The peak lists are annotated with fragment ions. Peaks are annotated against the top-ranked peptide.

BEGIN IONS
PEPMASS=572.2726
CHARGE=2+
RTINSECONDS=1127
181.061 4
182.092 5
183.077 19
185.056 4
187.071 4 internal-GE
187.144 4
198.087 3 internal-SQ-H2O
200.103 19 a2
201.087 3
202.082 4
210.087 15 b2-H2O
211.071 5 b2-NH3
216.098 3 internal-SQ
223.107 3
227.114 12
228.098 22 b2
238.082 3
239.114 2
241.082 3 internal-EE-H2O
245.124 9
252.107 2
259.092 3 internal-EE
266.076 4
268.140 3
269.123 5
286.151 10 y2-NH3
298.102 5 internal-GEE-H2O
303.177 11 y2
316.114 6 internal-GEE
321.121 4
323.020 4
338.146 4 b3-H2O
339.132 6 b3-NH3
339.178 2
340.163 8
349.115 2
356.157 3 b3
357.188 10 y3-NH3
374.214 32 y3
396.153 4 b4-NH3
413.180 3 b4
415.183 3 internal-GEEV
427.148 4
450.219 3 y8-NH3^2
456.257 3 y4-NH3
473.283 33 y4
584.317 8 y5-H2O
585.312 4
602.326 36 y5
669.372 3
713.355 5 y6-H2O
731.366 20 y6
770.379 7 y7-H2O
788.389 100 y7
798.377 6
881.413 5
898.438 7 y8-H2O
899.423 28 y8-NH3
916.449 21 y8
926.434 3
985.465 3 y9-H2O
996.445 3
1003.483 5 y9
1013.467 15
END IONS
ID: [Delta:H(2)C(2)]-NSQGEEVAQR (prob. 90%)
PTMs: an acetaldehyde adduct on the N-terminus
Calculated monoisotopic mass: 1142.5316 Da
Share of listed intensity explained: 76%
Cleavages seen: 8 of 9
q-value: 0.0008
Protein: Lamin-B1 (LMNB1, P20700)
Protein positions: 533-542
Taxon: Homo sapiens

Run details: Digestion was done with trypsin. The mass spectrometer used was Q Exactive, with HCD as the fragmentation method.